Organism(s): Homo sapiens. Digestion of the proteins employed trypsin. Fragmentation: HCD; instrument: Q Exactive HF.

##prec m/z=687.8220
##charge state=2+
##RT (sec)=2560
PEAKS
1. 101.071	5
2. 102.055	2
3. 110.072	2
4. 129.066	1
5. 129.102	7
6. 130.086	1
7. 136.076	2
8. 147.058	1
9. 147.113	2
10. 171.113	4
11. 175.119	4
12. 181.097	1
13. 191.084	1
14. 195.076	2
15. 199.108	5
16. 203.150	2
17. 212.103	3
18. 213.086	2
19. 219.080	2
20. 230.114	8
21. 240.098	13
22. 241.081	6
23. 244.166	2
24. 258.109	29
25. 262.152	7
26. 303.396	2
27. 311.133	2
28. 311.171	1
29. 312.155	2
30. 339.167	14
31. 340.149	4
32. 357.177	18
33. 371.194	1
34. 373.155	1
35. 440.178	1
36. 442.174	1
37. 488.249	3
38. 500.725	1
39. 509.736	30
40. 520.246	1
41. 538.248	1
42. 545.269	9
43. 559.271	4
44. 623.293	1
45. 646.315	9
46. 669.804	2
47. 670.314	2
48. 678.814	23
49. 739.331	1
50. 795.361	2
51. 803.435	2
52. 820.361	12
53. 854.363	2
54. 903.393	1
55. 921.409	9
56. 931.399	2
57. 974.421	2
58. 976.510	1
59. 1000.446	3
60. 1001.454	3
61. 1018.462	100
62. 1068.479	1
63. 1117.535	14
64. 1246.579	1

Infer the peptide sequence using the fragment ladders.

The neutral mass calculated from the precursor m/z 687.8220 and charge 2+ is 1373.629 Da.

y series | from C-terminus | start H2O + H+ (19.018):
y1 175.119: +156.101 = R
y2 262.152: +87.033 = S
y4 488.249: +226.097 = a gap consistent with E + P
y5 545.269: +57.020 = G
y6 646.315: +101.046 = T
y ion 820.361: +174.046 = maybe S + S
y ion 921.409: +101.048 = T
y ion 1018.462: +97.053 = P
y ion 1117.535: +99.073 = V
y ion 1246.579: +129.044 = E
Subtract the last y ion from the whole peptide (MH+): 128.06 = Q

b series from the N-terminal end, starting value H+ (1.007):
b2 258.109: +257.102 = a gap consistent with A + W, or C(+57.02) + P, or E + Q
b3 357.177: +99.068 = V

That gives QEVPT[174.046 Da]TG[226.097 Da]SR; these steps do not settle the rest.

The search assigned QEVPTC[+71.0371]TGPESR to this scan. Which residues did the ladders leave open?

C[+71.0371] accounts for the 174.046 gap (calc. 174.046).
PE accounts for the 226.097 gap (calc. 226.095).
Its calculated mass is 1373.625 Da, and the precursor gives 1373.629.

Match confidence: 90%
Fragment annotation: 101.071 = a1; 102.055 = Imm-E; 171.113 = internal-PT-28; 175.119 = y1; 181.097 = internal-PT-18; 199.108 = internal-PT; 230.114 = a2; 240.098 = b2-18; 241.081 = b2-17; 258.109 = b2; 262.152 = y2; 339.167 = b3-18; 340.149 = b3-17; 357.177 = b3; 373.155 = internal-PTC[+71.0371]; 488.249 = y4; 500.725 = y9-18^2+; 509.736 = y9^2+; 538.248 = b5-17; 545.269 = y5; 559.271 = y10^2+; 646.315 = y6; 678.814 = parent-18^2+; 820.361 = y7; 903.393 = y8-18; 921.409 = y8; 1000.446 = y9-18; 1001.454 = y9-18 isotope; 1018.462 = y9; 1117.535 = y10; 1246.579 = y11